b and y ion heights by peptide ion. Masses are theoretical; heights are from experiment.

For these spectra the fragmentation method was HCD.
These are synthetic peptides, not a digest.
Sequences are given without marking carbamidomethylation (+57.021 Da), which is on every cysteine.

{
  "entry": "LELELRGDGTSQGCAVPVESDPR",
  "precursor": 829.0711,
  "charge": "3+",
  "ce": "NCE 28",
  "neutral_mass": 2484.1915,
  "peaks": [[175.12,491,"y1"],[243.13,1116,"b2"],[272.17,6680,"y2"],[400.20,1530,"y7^2+"],[485.25,421,"y9^2+"],[485.26,421,"b4"],[603.27,427,"y5"],[758.86,711,"b14^2+"],[794.38,667,"b15^2+"],[799.39,10000,"y7"],[898.46,999,"y8"],[926.49,525,"b8"],[969.50,793,"y9"],[1084.56,626,"b10"],[1129.53,471,"y10"],[1186.55,796,"y11"],[1186.56,796,"y22^2+"],[1686.81,584,"b16"]]
}

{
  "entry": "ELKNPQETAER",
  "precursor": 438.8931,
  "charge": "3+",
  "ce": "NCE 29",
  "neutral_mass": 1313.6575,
  "peaks": [[175.12,2148,"y1"],[188.10,154,"y3^2+"],[238.63,515,"y4^2+"],[304.16,1281,"y2"],[371.23,36,"b3"],[375.20,3755,"y3"],[415.70,2483,"y7^2+"],[472.73,134,"y8^2+"],[476.25,7881,"y4"],[485.27,424,"b4"],[536.77,1566,"y9^2+"],[593.31,247,"y10^2+"],[605.29,10000,"y5"],[733.35,794,"y6"],[830.40,1272,"y7"],[944.44,280,"y8"]]
}

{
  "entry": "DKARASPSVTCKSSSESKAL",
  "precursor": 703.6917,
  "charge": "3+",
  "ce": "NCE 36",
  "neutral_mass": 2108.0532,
  "peaks": [[132.10,3116,"y1"],[203.14,6863,"y2"],[244.13,531,"b2"],[315.17,710,"b3"],[315.17,710,"b6^2+"],[331.23,3149,"y3"],[363.70,1065,"b7^2+"],[407.21,3981,"b8^2+"],[418.27,3489,"y4"],[456.75,5359,"b9^2+"],[468.75,1151,"y9^2+"],[507.27,3275,"b10^2+"],[542.30,744,"b5"],[547.31,507,"y5"],[548.77,1371,"y10^2+"],[587.29,1827,"b11^2+"],[599.29,2286,"y11^2+"],[629.34,4011,"b6"],[634.34,1075,"y6"],[648.83,252,"y12^2+"],[651.34,5332,"b12^2+"],[692.34,1038,"y13^2+"],[694.85,3973,"b13^2+"],[721.37,2141,"y7"],[726.39,370,"b7"],[738.37,2036,"b14^2+"],[740.87,319,"y14^2+"],[781.88,1477,"b15^2+"],[808.40,5156,"y8"],[813.42,4542,"b8"],[846.40,6870,"b16^2+"],[889.92,10000,"b17^2+"],[912.49,7660,"b9"],[933.47,403,"y18^2+"],[936.50,1858,"y9"],[953.97,4408,"b18^2+"],[989.49,418,"b19^2+"],[1013.54,3477,"b10"],[1096.53,1167,"y10"],[1173.57,1136,"b11"],[1197.58,924,"y11"],[1301.66,380,"b12"]]
}

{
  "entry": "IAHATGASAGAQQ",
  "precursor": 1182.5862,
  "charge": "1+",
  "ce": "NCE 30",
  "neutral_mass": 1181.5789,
  "peaks": [[147.08,479,"y1"],[275.14,1560,"y2"],[322.19,9346,"b3"],[346.17,539,"y3"],[393.22,6938,"b4"],[403.19,1057,"y4"],[474.23,1226,"y5"],[494.27,4568,"b5"],[551.29,4556,"b6"],[561.26,1407,"y6"],[622.33,10000,"b7"],[632.30,512,"y7"],[689.32,1823,"y8"],[709.36,6362,"b8"],[780.40,5532,"b9"],[790.37,2106,"y9"],[837.42,5005,"b10"],[861.41,2025,"y10"],[908.46,8135,"b11"],[998.47,7241,"y11"],[1036.52,7495,"b12"],[1069.50,1298,"y12"]]
}

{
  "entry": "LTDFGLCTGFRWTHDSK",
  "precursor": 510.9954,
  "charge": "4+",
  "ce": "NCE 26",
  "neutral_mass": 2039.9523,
  "peaks": [[147.11,3210,"y1"],[215.14,2588,"b2"],[234.14,2223,"y2"],[330.17,312,"b3"],[349.17,236,"y3"],[412.20,664,"y10^3+"],[465.23,193,"y7^2+"],[465.55,1431,"y11^3+"],[486.23,280,"y4"],[503.24,603,"y12^3+"],[522.25,778,"y13^3+"],[534.26,1592,"b5"],[538.77,514,"y8^2+"],[567.28,3376,"y9^2+"],[571.27,1887,"y14^3+"],[603.28,249,"b15^3+"],[609.61,922,"y15^3+"],[617.80,5010,"y10^2+"],[634.81,595,"b11^2+"],[643.30,1445,"y16^3+"],[647.34,276,"b6"],[697.82,7974,"y11^2+"],[754.36,1388,"y12^2+"],[782.87,10000,"y13^2+"],[856.40,2581,"y14^2+"],[913.92,508,"y15^2+"]]
}